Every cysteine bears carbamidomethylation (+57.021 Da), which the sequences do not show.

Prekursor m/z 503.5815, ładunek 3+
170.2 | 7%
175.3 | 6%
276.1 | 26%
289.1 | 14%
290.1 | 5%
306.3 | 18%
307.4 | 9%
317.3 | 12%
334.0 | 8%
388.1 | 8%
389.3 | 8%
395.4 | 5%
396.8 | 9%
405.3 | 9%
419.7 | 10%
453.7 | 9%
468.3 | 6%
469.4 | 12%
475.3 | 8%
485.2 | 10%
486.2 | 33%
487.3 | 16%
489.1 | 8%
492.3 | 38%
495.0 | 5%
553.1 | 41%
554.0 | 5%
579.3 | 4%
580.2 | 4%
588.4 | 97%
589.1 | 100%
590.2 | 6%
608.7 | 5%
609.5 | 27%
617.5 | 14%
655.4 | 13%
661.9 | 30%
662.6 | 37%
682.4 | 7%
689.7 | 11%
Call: WFAAQIHSYETR (confident)
Mods: none
Theoretical neutral mass: 1507.7208 Da
Cleavages seen: 7 of 11
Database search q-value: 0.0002
Neutral mass: 1507.723 Da
Stretches of unproven order: A3-Q5, S8-E10
Fragment assignments:
m/z 175.3: y1
m/z 276.1: y2
m/z 306.3: a2
m/z 396.8: y6²⁺
m/z 405.3: y3 or b3
m/z 453.7: y7²⁺
m/z 553.1: y9²⁺ or b9²⁺
m/z 588.4: y10²⁺
m/z 617.5: b10²⁺
m/z 655.4: y5
m/z 661.9: y11²⁺

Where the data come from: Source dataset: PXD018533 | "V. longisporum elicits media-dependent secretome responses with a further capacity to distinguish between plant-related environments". Species: Verticillium longisporum. Experimental condition: strain: Vl43; material: culture supernatant (exoproteome); medium: simulated xylem medium; time: 4 days in test medium after 4 days pre-culture. The proteins had been digested by trypsin. Run on LTQ Orbitrap Velos, fragmented with CID. Low-resolution MS/MS; allow 0.5 m/z on fragment masses.